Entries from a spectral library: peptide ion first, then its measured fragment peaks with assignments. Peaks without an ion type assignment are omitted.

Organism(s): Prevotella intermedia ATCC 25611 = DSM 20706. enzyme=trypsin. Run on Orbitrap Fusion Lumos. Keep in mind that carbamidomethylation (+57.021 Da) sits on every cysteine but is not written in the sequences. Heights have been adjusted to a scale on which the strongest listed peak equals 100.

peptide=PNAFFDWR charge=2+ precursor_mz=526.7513
120.080 31 immonium F
157.108 4 y1-H2O
158.092 6 y1-NH3
159.091 6 immonium W
175.119 16 y1
184.108 16 a2
212.103 37 b2
266.114 4 b3-NH3
283.140 24 b3
333.155 4 internal-NAF
344.173 5 y2-NH3
361.198 100 y2
476.225 5 y3
623.293 22 y4
692.300 4 b6
770.362 26 y5
841.399 42 y6
938.416 6 y7-NH3
955.442 51 y7
Confidence: near certain, 99%

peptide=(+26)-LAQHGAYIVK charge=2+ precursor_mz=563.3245
84.044 2 immonium Q-NH3
84.080 6 immonium K-NH3
86.096 15 immonium L/I
101.071 15 immonium Q
101.107 2 immonium K
110.071 17 immonium H
112.112 12 a1
129.102 29 y1-H2O
130.086 28 y1-NH3
136.076 7 immonium Y
147.113 61 y1
183.149 62 a2
195.088 2 internal-HG
211.144 55 b2
228.171 11 y2-H2O
238.130 2 internal-QH-CO
246.181 46 y2
266.125 6 internal-QH
292.129 9 internal-GAY
302.664 5 b6²⁺
311.208 5 a3
339.203 33 b3
359.266 7 y3
384.196 23 b7²⁺
394.227 19 y7²⁺
405.214 10 internal-GAYI
429.188 9 internal-HGAY
440.738 5 b8²⁺
448.267 13 a4
449.745 23 y8-NH3²⁺
458.256 4 y8²⁺
476.261 19 b4
493.774 2 y9²⁺
522.329 6 y4
533.284 13 b5
554.320 3 precursor-H2O²⁺
554.813 10 precursor-NH3²⁺
576.326 4 a6
587.295 2 b6-NH3
593.366 6 y5
604.321 43 b6
650.388 53 y6
739.389 14 a7
750.358 5 b7-NH3
767.384 100 b7
787.446 69 y7
852.472 10 a8
863.443 4 b8-NH3
880.467 62 b8
898.480 25 y8-NH3
915.505 25 y8
962.513 2 b9-NH3
979.535 14 b9
986.542 5 y9
Confidence: very likely, 90%

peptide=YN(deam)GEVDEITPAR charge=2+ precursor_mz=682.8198
102.055 4 immonium E
136.076 89 immonium Y
173.056 4 internal-N(deam)G
175.119 12 y1
187.071 4 internal-GE
187.144 20 internal-IT-CO
215.139 23 internal-IT
245.077 3 internal-DE
246.157 2 y2
262.071 2 b2-NH3
279.098 11 b2
284.089 3 internal-N(deam)GE-H2O
286.140 4 internal-GEV
302.099 28 internal-N(deam)GE
319.093 2 b3-NH3
326.183 9 y3-NH3
336.120 6 b3
343.209 38 y3
344.147 3 internal-EVD
358.160 2 internal-DEI
401.167 14 internal-N(deam)GEV
427.229 3 y4-NH3
437.167 10 a4
444.257 34 y4
447.152 9 b4-H2O
465.162 14 b4
536.236 10 a5
557.341 28 y5
564.230 4 b5
668.375 3 y6-H2O
679.258 4 b6
686.384 39 y6
783.396 3 y7-H2O
801.411 100 y7
808.299 3 b7
900.478 61 y8
1011.508 3 y9-H2O
1029.520 19 y9
1086.542 25 y10
1183.561 3 y11-H2O
1184.547 5 y11-NH3
1201.568 51 y11
Confidence: near certain, 99%

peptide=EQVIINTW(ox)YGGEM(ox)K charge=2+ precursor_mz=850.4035
102.055 8 a1
129.102 7 y1-H2O
147.113 4 y1
185.165 9 internal-VI-CO
199.181 6 internal-II-CO
200.139 3 internal-QV-CO
213.160 11 internal-VI
216.098 4 internal-NT
227.176 5 internal-II
228.134 9 internal-QV
230.114 3 a2
230.150 6 y2-CH4SO
240.098 83 b2-H2O
241.082 14 b2-NH3
244.093 3 internal-GGE
258.109 100 b2
294.148 18 y2
304.129 2 internal-TW(ox)
329.183 7 a3
339.167 93 b3-H2O
340.149 2 b3-NH3
341.219 7 internal-QVI
357.177 72 b3
391.128 4 internal-GGEM(ox)
400.161 3 internal-NTW(ox)-H2O
405.180 4 y3-H2O
407.158 3 internal-YGGE
416.215 5 y4-CH4SO
418.173 3 internal-NTW(ox)
423.192 2 y3
442.266 7 a4
452.250 19 b4-H2O
470.261 17 b4
473.236 23 y5-CH4SO
480.213 10 y4
519.225 2 y5-H2O
531.257 2 internal-INTW(ox)
537.234 29 y5
581.239 3 internal-NTW(ox)Y
636.299 20 y6-CH4SO
682.282 3 y6-H2O
700.297 24 y6
838.370 5 y7-CH4SO
884.359 25 y7-H2O
902.367 4 y7
939.420 14 y8-CH4SO
985.408 3 y8-H2O
1003.417 12 y8
1053.462 28 y9-CH4SO
1099.452 4 y9-H2O
1100.443 8 y9-NH3
1117.460 23 y9
1166.545 30 y10-CH4SO
1213.529 6 y10-NH3
1230.543 25 y10
1231.546 25 y10+i
1279.629 18 y11-CH4SO
1326.610 2 y11-NH3
1343.624 12 y11
1344.629 13 y11+i
1378.700 6 y12-CH4SO
1379.696 8 y12-CH4SO+i
1442.689 4 y12
1443.695 6 y12+i
Confidence: very likely, 90%